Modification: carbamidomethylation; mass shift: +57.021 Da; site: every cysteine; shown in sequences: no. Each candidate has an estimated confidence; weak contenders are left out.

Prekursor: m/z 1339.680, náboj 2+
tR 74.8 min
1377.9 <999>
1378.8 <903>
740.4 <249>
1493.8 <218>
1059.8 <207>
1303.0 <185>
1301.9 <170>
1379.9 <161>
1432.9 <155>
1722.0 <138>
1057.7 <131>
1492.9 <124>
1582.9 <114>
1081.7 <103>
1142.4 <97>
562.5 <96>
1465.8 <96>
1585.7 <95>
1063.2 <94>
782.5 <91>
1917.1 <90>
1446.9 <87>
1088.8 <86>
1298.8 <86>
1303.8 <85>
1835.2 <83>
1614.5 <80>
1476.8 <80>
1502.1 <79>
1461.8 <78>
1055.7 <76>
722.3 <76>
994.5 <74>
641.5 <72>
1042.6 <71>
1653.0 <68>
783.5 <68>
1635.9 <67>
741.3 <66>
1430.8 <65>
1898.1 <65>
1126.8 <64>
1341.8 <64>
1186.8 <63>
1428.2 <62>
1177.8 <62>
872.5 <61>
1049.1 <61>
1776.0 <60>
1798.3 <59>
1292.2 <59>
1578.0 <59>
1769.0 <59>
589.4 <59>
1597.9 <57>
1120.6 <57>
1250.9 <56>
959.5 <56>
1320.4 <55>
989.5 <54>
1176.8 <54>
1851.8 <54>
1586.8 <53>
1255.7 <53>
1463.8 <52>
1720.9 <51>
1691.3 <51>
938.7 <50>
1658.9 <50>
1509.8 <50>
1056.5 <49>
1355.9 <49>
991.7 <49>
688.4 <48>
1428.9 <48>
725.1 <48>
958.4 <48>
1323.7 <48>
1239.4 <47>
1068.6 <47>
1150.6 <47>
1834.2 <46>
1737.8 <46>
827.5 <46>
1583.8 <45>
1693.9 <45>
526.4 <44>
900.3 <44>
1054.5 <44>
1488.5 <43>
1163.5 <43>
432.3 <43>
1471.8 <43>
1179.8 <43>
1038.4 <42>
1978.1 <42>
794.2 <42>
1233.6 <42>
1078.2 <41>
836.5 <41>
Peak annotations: y(7) (782.5); y(10) +SLV (1081.7); y(13) +PQA (1377.9); y(14) +D (1492.9); y(16) +EV (1720.9); y(17) +L (1834.2); b(5) (562.5); b(10) (1186.8); b(11) +D (1301.9); b(14) +PQA (1597.9); b(6)-H2O (641.5); b(7)-H2O (827.5); y(13) M+1 (1378.8)
Peptide candidates:
#1 AFVLMPWLEVDPQASLVGHGPVCR (highly likely)
PTMs: only the fixed ones
Calculated mass: 2677.3509 Da
Share of listed intensity explained: 31%
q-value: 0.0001
Protein match: 2-amino-4-hydroxy-6-hydroxymethyldihydropteridine diphosphokinase (L860_00350, A0A9X5LUD0)
Position in protein: 173-196

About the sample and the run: Species: Cutibacterium granulosum DSM 20700. Protein cleavage by trypsin. Tandem mass spectra were obtained on Orbitrap Fusion Lumos by means of CID fragmentation. Fragment m/z values are accurate only to about 0.5.